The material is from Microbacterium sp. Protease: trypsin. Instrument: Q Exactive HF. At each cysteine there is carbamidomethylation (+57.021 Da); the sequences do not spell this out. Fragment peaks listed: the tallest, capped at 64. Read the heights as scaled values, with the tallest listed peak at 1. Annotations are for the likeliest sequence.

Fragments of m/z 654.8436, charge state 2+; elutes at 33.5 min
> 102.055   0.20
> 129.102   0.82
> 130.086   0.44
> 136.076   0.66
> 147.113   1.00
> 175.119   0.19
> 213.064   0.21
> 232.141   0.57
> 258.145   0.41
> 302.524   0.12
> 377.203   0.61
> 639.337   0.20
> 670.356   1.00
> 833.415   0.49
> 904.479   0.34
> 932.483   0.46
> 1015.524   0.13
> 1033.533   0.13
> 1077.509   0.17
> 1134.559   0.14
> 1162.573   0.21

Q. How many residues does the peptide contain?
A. Peptide length = 11 residues.

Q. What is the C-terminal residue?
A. K, lysine.

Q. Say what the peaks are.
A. 102.055 (immonium E), 129.102 (y1-H2O), 130.086 (y1-NH3), 136.076 (immonium Y), 147.113 (y1), 258.145 (y2-H2O), 377.203 (y3), 639.337 (y5), 670.356 (b6), 833.415 (b7), 932.483 (b8), 1015.524 (b9-H2O), 1033.533 (b9), 1134.559 (y10-H2O), 1162.573 (b10)

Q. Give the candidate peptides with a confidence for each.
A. RGEVIDYVTEK
P(correct): 0.99
Next best: none close